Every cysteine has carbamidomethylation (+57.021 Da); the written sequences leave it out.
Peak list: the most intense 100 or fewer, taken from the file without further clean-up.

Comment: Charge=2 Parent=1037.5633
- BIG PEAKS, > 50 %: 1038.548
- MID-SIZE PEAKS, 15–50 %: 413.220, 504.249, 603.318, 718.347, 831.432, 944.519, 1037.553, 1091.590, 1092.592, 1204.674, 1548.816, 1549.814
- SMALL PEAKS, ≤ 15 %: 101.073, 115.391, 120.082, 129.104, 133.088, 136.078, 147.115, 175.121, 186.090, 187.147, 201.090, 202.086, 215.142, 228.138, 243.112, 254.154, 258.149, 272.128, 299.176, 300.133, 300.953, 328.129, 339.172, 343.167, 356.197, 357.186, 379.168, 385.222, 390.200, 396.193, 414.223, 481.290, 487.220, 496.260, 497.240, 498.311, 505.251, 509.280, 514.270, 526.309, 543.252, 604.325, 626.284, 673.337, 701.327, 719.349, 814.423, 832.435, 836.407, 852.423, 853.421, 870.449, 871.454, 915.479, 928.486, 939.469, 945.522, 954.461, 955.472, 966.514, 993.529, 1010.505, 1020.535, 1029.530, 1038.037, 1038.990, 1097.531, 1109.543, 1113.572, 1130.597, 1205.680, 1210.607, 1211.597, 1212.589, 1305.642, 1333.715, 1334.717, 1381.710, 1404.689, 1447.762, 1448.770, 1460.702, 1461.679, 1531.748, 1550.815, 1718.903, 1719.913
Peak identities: 147.115 -> y1 +K | 390.200 -> y3 +NE | 504.249 -> y4 +N | 603.318 -> y5 +V | 718.347 -> y6 +D | 831.432 -> y7 +I | 944.519 -> y8 +L | 1091.590 -> y9 +F | 1204.674 -> y10 +L | 1333.715 -> y11 +E | 1447.762 -> y12 +N | 1548.816 -> y13 +T | 1718.903 -> y15 +GI | 228.138 -> b2 +IN | 356.197 -> b3 +Q | 413.220 -> b4 +G | 526.309 -> b5 +I | 870.449 -> b8 +TNE | 1130.597 -> b10 +LF | 129.104 -> y1-H2O | 258.149 -> y2-H2O | 487.220 -> y4-NH3 | 701.327 -> y6-NH3 | 915.479 -> y16-NH3++ | 339.172 -> b3-NH3 | 396.193 -> b4-NH3 | 509.280 -> b5-NH3 | 852.423 -> b8-H2O | 853.421 -> b8-NH3 | 1113.572 -> b10-NH3 | 385.222 -> a4 | 498.311 -> a5 | 1037.553 -> precursor++ | 186.090 -> internal QG | 187.147 -> internal IT-CO | 215.142 -> internal IT | 243.112 -> internal NQ | 299.176 -> internal QGI | 300.133 -> internal NQG | 101.073 -> imm Q | 120.082 -> imm F | 414.223 -> b4 isotope | 505.251 -> y4 isotope | 604.325 -> y5 isotope | 719.349 -> y6 isotope | 832.435 -> y7 isotope | 871.454 -> b8 isotope | 945.522 -> y8 isotope | 1092.592 -> y9 isotope | 1205.680 -> y10 isotope | 1334.717 -> y11 isotope | 1448.770 -> y12 isotope | 1549.814 -> y13 isotope | 1550.815 -> y13 2nd isotope | 1719.913 -> y15 isotope
Rank 1: INQGITNELFLIDVNNEK 0.99
Modifications: none
Formula: C91H148N24O31
Calculated mass: 2073.0742 Da
Mass error: +18.2 ppm
Explained intensity: 66%
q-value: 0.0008
Protein: L-lactate dehydrogenase (lctE, A0A1D2KFU4)
Protein positions: 25-42
Taxon: Brochothrix thermosphacta

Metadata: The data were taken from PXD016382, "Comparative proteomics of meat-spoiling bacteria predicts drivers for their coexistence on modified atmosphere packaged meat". The sample: material: bacterial cells; medium: meat simulation medium; time: exponential growth phase. Digestion of the proteins employed trypsin. Note that the data were acquired on Q Exactive HF-X with HCD fragmentation.